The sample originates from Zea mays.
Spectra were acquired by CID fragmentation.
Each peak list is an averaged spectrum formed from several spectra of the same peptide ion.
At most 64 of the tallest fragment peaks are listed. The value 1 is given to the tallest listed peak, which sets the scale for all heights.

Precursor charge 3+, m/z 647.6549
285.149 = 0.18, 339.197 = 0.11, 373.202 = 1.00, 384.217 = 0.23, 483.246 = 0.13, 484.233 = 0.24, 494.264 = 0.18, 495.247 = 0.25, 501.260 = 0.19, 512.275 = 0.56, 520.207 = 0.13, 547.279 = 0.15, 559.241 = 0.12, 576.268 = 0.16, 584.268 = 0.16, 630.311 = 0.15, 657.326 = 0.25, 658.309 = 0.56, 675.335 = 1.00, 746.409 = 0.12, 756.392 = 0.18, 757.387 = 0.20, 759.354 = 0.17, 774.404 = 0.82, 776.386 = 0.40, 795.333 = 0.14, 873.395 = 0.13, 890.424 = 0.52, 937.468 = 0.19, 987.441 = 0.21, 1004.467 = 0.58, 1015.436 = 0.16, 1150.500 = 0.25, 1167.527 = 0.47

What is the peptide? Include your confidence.
1) QGVVQYVYNNQFQPEK 0.99

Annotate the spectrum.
[(675.335, "b6"), (373.202, "y3"), (774.404, "b7"), (1004.467, "y8"), (512.275, "b5"), (658.309, "b6-NH3"), (890.424, "y7"), (1167.527, "y9"), (776.386, "y6"), (495.247, "b5-NH3"), (1150.500, "y9-NH3"), (657.326, "b6-H2O"), (484.233, "y4-NH3"), (384.217, "b4"), (987.441, "y8-NH3"), (501.260, "y4"), (937.468, "b8"), (756.392, "b7-H2O"), (285.149, "b3"), (494.264, "b5-H2O"), (759.354, "y6-NH3"), (584.268, "y9++"), (630.311, "y5-H2O"), (520.207, "int. YNNQ"), (873.395, "y7-NH3"), (483.246, "y4-H2O"), (746.409, "a7")]

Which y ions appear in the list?
y3, y4, y6, y7, y8 and y9.